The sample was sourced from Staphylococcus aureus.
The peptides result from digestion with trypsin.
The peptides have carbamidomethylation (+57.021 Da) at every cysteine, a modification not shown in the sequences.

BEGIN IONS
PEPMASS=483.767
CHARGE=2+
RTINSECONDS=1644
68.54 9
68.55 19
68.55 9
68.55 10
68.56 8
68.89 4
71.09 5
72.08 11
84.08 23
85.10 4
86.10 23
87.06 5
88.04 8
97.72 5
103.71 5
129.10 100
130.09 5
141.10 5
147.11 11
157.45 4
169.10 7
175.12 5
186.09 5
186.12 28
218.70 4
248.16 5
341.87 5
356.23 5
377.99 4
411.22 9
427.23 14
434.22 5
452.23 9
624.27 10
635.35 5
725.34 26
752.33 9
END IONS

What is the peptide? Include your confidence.
LKNAEYTK (99%)

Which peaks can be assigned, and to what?
y1-H2O+: 129.10
y6+: 725.34
Imm-K-NH3: 84.08
Imm-L/I: 86.10
y7++: 427.23
y1+: 147.11
y3+: 411.22
Imm-N: 87.06
y1-NH3+: 130.09
b3+: 356.23
y2+: 248.16

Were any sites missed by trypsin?
Missed cleavage count: 1; located after K2.

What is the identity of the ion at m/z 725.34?
m/z 725.34 is identified as y6+, representing the last 6 residues (NAEYTK), charge 1+.

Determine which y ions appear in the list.
y1, y2, y3, y6 and y7.